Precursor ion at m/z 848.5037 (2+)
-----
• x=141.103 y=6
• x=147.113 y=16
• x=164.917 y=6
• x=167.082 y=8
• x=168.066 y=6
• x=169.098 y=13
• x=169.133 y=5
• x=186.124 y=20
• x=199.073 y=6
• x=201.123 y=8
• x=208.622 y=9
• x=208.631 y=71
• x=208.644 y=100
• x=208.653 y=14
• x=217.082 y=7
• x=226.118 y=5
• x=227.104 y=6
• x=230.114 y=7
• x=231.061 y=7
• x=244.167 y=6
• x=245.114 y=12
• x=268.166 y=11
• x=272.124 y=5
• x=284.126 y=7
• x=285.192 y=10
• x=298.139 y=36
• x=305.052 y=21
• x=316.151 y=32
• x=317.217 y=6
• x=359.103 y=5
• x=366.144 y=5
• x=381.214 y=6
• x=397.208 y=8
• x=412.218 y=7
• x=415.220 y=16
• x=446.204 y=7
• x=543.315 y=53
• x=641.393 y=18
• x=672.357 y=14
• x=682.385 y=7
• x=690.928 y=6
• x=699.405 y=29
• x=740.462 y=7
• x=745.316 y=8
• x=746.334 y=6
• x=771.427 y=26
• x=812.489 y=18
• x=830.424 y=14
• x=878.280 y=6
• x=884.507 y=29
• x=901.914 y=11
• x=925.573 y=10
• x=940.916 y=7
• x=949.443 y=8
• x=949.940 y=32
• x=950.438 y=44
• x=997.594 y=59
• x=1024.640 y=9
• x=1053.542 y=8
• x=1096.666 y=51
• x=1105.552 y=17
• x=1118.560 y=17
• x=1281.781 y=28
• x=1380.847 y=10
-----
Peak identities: 147.113 [y(1) +K], 317.217 [y(3) +GI], 543.315 [y(5) +PE], 672.357 [y(6) +E], 771.427 [y(7) +V], 884.507 [y(8) +I], 997.594 [y(9) +L], 1096.666 [y(10) +V], 1281.781 [y(11) +K(+57.02)], 641.393 [y(11)^2], 1380.847 [y(12) +V], 690.928 [y(12)^2], 740.462 [y(13)^2 +V], 217.082 [b(2) +DT], 316.151 [b(3) +V], 415.220 [b(4) +V], 699.405 [b(6) +K(+57.02)V], 812.489 [b(7) +L], 925.573 [b(8) +I], 1024.640 [b(9) +V], 199.073 [b(2)-18], 298.139 [b(3)-18], 397.208 [b(4)-18], 682.385 [b(6)-17], 201.123 [TV internal], 227.104 [EP internal], 284.126 [PEG internal], 285.192 [VK(+57.02) internal]
Match: DTVVK(+57.02)VLIVEPEGIK
Reliability: 0.90
Modified residues: carbamidomethylation on K5
Molecular formula: C77H134N18O24
Precursor mass error: +6.5 ppm
Share of listed intensity explained: 50%
Bonds covered: 11 of 14
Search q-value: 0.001
Measured neutral mass: 1694.993 Da
Order not shown by the fragments: D1-T2, P11-E12, G13-I14

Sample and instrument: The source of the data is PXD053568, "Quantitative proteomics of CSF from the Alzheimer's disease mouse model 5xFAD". organism=Mus musculus. Recorded for this sample: material: cerebrospinal fluid. Cleaved with trypsin. For these measurements the instrument was Q Exactive HF and fragmentation was done by HCD.